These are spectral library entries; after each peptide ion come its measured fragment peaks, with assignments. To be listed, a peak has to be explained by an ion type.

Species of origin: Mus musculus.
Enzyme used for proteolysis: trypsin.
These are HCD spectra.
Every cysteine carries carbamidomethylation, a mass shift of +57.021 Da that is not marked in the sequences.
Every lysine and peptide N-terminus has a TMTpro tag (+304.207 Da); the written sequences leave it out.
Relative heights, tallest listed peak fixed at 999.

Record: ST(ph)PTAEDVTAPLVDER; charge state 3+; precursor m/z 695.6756
```
    173.093	50 <int. TA>
    175.120	164 <y1>
    183.150	95 <int. PL-28>
    201.088	106 <int. AE>
    211.145	109 <int. PL>
    227.067	46 <int. ED-18>
    245.078	95 <int. ED>
    298.141	95 <int. DVT-18>
    304.163	643 <y2>
    305.216	62 <intact tag>
    316.115	128 <int. AED>
    316.151	37 <int. DVT>
    364.702	108 <y6^2>
    392.248	109 <b1>
    419.190	67 <y3>
    425.241	69 <int. PLVD>
    475.285	582 <b2-98>
    518.259	107 <y4>
    573.263	162 <b2>
    631.343	117 <y5>
    673.386	40 <b4-98>
    711.370	67 <y6-17>
    728.396	999 <y6>
    753.353	345 <b4-18>
    771.364	43 <b4>
    799.433	357 <y7>
    824.390	78 <b5-18>
    842.401	77 <b5>
    900.481	763 <y8>
    971.444	92 <b6>
    988.494	46 <b7-98>
    999.550	149 <y9>
    1086.470	197 <b7>
    1114.577	172 <y10>
    1243.620	68 <y11>
```
ID confidence: near certain, 98%

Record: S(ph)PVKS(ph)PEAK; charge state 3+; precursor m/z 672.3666
```
    305.216	358 <intact tag>
    451.322	423 <y1>
    501.835	148 <b4-98^2>
    522.359	363 <y2>
    550.824	74 <b4^2>
    570.359	127 <b3-98>
    585.335	317 <b5-98^2>
    625.394	207 <y6-98^2>
    639.708	457 <precursor-98^3>
    651.402	85 <y3>
    723.455	528 <y8-98^2>
    748.456	999 <y4>
    772.444	92 <y8^2>
    817.479	224 <y5-98>
```
ID confidence: near certain, 99%